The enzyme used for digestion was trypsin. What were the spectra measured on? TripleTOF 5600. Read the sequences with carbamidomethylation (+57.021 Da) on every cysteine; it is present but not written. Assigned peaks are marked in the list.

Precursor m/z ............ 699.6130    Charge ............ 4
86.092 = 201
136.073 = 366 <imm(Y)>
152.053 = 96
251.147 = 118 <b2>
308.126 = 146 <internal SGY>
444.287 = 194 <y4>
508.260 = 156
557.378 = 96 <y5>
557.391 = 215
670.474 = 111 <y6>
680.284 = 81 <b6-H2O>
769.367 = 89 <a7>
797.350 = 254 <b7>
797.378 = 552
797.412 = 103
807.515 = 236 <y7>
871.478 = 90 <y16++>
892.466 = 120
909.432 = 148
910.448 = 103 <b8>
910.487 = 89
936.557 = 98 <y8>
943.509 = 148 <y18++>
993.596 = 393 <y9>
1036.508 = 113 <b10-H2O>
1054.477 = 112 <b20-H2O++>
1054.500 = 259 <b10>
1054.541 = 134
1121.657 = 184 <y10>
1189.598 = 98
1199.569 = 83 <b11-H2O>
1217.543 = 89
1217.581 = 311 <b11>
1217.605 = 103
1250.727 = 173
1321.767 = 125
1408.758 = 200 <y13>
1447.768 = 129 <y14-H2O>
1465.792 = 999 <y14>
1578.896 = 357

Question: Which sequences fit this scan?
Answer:
1. LHTCDAVLSGYLGSAEQGEHILGIVR | 99%

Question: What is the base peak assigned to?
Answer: The ion y14 accounts for m/z 1465.792: the last 14 residues (GSAEQGEHILGIVR), charge 1+.

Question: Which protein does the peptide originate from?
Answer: Pyridoxal kinase PdxY (pdxY, Q8X649), residues 73 to 98.

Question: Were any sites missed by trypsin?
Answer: Zero.